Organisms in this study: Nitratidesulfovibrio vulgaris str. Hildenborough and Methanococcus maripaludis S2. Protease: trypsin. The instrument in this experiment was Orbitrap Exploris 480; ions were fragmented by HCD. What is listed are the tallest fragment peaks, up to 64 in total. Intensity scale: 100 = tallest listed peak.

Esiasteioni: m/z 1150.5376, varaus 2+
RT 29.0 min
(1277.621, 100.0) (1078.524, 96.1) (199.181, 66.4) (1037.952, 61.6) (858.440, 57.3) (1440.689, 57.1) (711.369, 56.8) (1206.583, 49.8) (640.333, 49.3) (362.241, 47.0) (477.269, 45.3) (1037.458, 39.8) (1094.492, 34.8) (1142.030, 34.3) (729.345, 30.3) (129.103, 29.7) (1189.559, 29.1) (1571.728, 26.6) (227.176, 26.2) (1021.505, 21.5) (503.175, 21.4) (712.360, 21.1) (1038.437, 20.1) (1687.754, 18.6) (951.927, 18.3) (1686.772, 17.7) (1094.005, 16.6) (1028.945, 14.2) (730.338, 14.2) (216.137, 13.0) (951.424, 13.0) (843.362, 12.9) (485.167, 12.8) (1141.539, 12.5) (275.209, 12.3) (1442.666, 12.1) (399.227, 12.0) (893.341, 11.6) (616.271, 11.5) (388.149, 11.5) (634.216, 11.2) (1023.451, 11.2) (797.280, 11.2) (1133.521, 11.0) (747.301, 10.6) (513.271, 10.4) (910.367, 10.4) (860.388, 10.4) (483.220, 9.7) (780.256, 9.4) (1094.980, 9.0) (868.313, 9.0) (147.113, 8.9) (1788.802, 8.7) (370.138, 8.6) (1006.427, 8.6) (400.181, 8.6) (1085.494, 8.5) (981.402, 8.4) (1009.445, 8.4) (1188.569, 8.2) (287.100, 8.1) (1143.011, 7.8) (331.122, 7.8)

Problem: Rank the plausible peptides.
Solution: IIGDNTDMYAQGYFAYDSKK - 0.99

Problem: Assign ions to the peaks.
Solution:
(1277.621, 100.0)[y11] (1078.524, 96.1)[y9] (199.181, 66.4)[a2] (1037.952, 61.6)[y18(2+) 13C] (858.440, 57.3)[y7] (1440.689, 57.1)[y12] (711.369, 56.8)[y6] (1206.583, 49.8)[y10] (640.333, 49.3)[y5] (362.241, 47.0)[y3] (477.269, 45.3)[y4] (1037.458, 39.8)[y18(2+)] (1094.492, 34.8)[b10] (1142.030, 34.3)[precursor-17(2+)] (729.345, 30.3)[b7] (129.103, 29.7)[y1-18] (1189.559, 29.1)[y10-17] (1571.728, 26.6)[y13] (227.176, 26.2)[b2] (1021.505, 21.5)[y8] (503.175, 21.4)[unknown] (712.360, 21.1)[unknown] (1038.437, 20.1)[unknown] (1687.754, 18.6)[unknown] (951.927, 18.3)[y16(2+) 13C] (1686.772, 17.7)[y14] (1094.005, 16.6)[y19(2+)] (1028.945, 14.2)[y18-17(2+)] (730.338, 14.2)[unknown] (216.137, 13.0)[internal SK] (951.424, 13.0)[y16(2+)] (843.362, 12.9)[b8-17] (485.167, 12.8)[unknown] (1141.539, 12.5)[precursor-18(2+)] (275.209, 12.3)[y2] (1442.666, 12.1)[unknown] (399.227, 12.0)[b4] (893.341, 11.6)[unknown] (616.271, 11.5)[unknown] (388.149, 11.5)[internal GDNT] (634.216, 11.2)[unknown] (1023.451, 11.2)[b9] (797.280, 11.2)[unknown] (1133.521, 11.0)[unknown] (747.301, 10.6)[unknown] (513.271, 10.4)[b5] (910.367, 10.4)[unknown] (860.388, 10.4)[b8] (483.220, 9.7)[unknown] (780.256, 9.4)[unknown] (1094.980, 9.0)[unknown] (868.313, 9.0)[unknown] (147.113, 8.9)[y1] (1788.802, 8.7)[unknown] (370.138, 8.6)[unknown] (1006.427, 8.6)[b9-17] (400.181, 8.6)[unknown] (1085.494, 8.5)[unknown] (981.402, 8.4)[unknown] (1009.445, 8.4)[unknown] (1188.569, 8.2)[y10-18] (287.100, 8.1)[internal GDN] (1143.011, 7.8)[unknown] (331.122, 7.8)[unknown]

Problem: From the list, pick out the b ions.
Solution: b2, b4, b5, b7, b8, b9 and b10.

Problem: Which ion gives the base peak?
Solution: m/z 1277.621 is due to y11, that is, the last 11 residues (AQGYFAYDSKK), charge 1+.

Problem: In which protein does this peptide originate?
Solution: Pyruvate:ferredoxin oxidoreductase (poR, Q726T1, Nitratidesulfovibrio vulgaris), residues 439 to 458.

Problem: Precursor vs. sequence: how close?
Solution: Calc. m/z 1150.5306, error +6.1 ppm.